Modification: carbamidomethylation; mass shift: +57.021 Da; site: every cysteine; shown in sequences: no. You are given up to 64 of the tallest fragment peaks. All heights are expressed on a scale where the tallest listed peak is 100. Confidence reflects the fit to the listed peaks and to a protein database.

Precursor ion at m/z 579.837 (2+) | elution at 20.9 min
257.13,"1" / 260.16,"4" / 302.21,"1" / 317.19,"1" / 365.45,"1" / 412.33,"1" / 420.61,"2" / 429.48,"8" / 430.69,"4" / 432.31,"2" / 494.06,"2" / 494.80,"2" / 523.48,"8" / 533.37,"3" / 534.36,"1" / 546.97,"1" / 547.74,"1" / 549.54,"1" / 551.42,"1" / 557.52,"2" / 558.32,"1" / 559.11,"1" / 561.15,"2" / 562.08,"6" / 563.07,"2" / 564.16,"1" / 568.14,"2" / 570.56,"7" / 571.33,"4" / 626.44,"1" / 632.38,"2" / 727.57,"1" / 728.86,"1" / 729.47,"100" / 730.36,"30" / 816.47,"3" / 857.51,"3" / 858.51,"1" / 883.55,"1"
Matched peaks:
mz,ion
729.47,y7
730.36,y7 iso1
429.48,y8^2
523.48,y10^2
857.51,y8
533.37,y5
858.51,y8 iso1
534.36,y5 iso1
Peptide candidates: {"LGMKPVTGVTR": 0.99}
PTMs: none; Chemical formula: C50H91N15O14S; Calculated monoisotopic mass: 1157.6591 Da; Matched intensity: 71%; Bonds covered: 4 of 10; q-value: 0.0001; Source protein: NAC-A/B domain-containing protein (CHLRE_15g635600v5, A0A2K3CWF7); Taxon: Chlamydomonas reinhardtii; Observed mass: 1157.659 Da; Order taken from the database: G2-M3, P5-V6, T7-R11

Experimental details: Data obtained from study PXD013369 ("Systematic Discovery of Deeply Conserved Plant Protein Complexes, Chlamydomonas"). The sample under study is from Chlamydomonas reinhardtii. Sample details: run type: fraction series; material: whole cells; fraction: 50. Digest: trypsin. Acquired with CID fragmentation. Fragment m/z values are accurate only to about 0.5.